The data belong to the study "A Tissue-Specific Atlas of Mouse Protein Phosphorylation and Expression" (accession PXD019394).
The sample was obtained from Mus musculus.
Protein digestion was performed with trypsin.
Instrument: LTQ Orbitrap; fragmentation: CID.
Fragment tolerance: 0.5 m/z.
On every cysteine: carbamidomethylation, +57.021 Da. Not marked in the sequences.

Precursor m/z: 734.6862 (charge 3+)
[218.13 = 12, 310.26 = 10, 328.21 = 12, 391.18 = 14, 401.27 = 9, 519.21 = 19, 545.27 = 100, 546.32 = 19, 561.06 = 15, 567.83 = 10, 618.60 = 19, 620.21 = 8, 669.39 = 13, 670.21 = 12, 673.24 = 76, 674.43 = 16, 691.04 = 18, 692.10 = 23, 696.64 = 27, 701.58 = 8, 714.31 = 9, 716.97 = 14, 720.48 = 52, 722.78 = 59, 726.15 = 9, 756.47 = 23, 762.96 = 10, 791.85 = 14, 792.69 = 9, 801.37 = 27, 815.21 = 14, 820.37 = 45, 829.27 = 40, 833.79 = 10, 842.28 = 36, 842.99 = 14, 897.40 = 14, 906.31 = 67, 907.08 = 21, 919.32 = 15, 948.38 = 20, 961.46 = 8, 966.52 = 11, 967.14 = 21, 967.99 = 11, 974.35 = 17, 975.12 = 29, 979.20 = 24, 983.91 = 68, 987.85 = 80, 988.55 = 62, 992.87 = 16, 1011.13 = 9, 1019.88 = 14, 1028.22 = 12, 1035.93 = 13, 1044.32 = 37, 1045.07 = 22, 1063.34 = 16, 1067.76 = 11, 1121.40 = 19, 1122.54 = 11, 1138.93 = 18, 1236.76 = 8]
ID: [Carbamyl]-ALYQTEAFTADFQQPTEAK - likely
Neutral mass: 2201.037 Da
Peak identities: 218.13 = y2+ | 391.18 = b3+ | 401.27 = y7++ | 519.21 = b4+ | 545.27 = y5+ | 546.32 = y5+ M+1 | 567.83 = y10++ | 618.60 = y11++ or b11-H2O++ | 620.21 = b5+ | 673.24 = y6+ | 674.43 = y6+ M+1 | 701.58 = b12++ | 756.47 = b13-H2O++ | 791.85 = y14++ | 801.37 = y7+ | 820.37 = b7+ | 829.27 = b14++ | 842.28 = y15++ | 906.31 = y16++ | 948.38 = y8+ | 983.91 = b17-H2O++ | 987.85 = y17++ | 992.87 = b17++ | 1044.32 = y18++ | 1063.34 = y9+